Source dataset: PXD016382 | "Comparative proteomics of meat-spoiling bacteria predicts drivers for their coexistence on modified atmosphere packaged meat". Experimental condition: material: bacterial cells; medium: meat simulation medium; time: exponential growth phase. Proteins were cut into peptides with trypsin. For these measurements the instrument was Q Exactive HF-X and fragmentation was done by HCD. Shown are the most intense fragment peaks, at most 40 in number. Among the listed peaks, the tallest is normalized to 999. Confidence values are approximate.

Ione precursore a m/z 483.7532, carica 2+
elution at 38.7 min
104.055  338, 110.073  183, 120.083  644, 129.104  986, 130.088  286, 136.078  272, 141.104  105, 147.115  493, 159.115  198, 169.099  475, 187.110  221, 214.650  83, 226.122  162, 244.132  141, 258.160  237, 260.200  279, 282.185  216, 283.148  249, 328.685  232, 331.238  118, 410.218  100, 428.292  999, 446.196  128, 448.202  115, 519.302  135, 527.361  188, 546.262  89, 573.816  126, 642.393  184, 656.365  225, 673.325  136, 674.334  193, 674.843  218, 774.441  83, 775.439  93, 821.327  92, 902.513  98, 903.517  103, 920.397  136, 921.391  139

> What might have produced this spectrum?
#1 FYHLQMK [98%]

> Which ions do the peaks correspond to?
104.055 = immonium M, 110.073 = immonium H, 120.083 = immonium F, 129.104 = y1-H2O, 130.088 = y1-NH3, 136.078 = immonium Y, 147.115 = y1, 283.148 = a2, 328.685 = y5++, 410.218 = y6++, 448.202 = b3, 519.302 = y4, 656.365 = y5
Apparently also in the isolation window: VSDKDGAMDVPAIK, 3+, precursor 482.59. Ions: 187.110 = b2, 260.200 = y2, 331.238 = y3, 428.292 = y4, 527.361 = y5, 642.393 = y6, 673.325 = b7